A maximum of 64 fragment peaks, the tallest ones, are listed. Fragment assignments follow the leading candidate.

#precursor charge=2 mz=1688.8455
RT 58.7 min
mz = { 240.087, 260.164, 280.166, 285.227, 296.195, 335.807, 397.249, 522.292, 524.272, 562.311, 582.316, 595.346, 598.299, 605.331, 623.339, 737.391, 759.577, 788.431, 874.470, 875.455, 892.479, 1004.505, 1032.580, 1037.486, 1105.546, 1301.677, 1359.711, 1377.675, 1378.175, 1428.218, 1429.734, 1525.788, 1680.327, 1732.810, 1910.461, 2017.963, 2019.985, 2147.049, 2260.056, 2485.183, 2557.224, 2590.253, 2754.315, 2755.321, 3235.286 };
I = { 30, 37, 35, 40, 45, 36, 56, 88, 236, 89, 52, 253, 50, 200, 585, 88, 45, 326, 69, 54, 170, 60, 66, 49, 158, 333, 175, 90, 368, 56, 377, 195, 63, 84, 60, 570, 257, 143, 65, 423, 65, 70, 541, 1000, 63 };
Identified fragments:
788.431	y7
1004.505	y9 +SE
1105.546	y10 +T
1301.677	y12 +PV
1429.734	y13 +Q
1732.810	y16 +STD
2017.963	y19 +PST
2485.183	y23
2754.315	y26 +PTA
1377.675	y26^2
524.272	b5
623.339	b6 +V
892.479	b9 +PTA
1359.711	b13
605.331	b6-H2O
874.470	b9-H2O
1525.788	b15-H2O
595.346	a6
1680.327	precursor-NH3^2
296.195	int(PVV)
522.292	int(PEPVV)
2755.321	y26 iso1
Assignment: TPEPVVPTAPELQPSTSTDQPVTSEPTSQVTR [0.90]
PTMs: none
Mass error: +2.4 ppm
Share of listed intensity explained: 76%
Bond coverage: 10 of 31
Source protein: Mediator of DNA damage checkpoint protein 1 (MDC1, Q14676)
Protein's organism: Homo sapiens
Residues the ladder does not order: T1-V5, P7-A9, P10-Q13, P14-T16, S17-D19, P21-V22, S24-E25, P26-R32

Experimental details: Sample origin: Homo sapiens. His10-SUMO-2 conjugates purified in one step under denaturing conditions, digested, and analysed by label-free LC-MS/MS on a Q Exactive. Experimental condition: strain: U2OS; treatment: hydroxyurea; time: 24 h; extract: His10-SUMO-2 conjugate purification (denaturing). Proteins were proteolysed with trypsin. Method used for fragmentation: HCD.